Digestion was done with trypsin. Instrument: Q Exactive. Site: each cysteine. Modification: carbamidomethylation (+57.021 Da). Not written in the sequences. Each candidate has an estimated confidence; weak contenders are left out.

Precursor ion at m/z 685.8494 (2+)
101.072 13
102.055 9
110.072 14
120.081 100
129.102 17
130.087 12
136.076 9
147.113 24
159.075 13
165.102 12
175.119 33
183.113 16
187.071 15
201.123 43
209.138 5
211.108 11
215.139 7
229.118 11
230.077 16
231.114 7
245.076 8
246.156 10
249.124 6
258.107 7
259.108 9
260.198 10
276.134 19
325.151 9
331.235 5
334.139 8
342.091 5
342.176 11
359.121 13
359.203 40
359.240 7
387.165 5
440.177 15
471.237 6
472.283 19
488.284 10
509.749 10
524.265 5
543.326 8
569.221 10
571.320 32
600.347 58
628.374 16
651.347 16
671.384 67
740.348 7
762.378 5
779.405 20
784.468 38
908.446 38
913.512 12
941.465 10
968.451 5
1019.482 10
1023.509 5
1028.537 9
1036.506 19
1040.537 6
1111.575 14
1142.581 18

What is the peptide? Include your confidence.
{"EVNDELAGALPSR": "near certain"}

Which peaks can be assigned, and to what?
175.12 -> y1; 359.20 -> y3; 472.28 -> y4; 543.33 -> y5; 600.35 -> y6; 671.38 -> y7; 784.47 -> y8; 913.51 -> y9; 1028.54 -> y10; 1142.58 -> y11; 229.12 -> b2; 342.18 -> y3-NH3; 211.11 -> b2-H2O; 325.15 -> b3-H2O; 440.18 -> b4-H2O; 569.22 -> b5-H2O; 102.06 -> a1; 201.12 -> a2; 230.08 -> ND internal; 245.08 -> DE internal; 359.12 -> NDE internal
Probable co-eluting peptide: DAFQEQYELAR, 2+, precursor 685.32. Ions: 187.07 -> b2; 246.16 -> y2; 334.14 -> b3; 359.24 -> y3; 488.28 -> y4; 651.35 -> y5; 779.41 -> y6; 908.45 -> y7; 1036.51 -> y8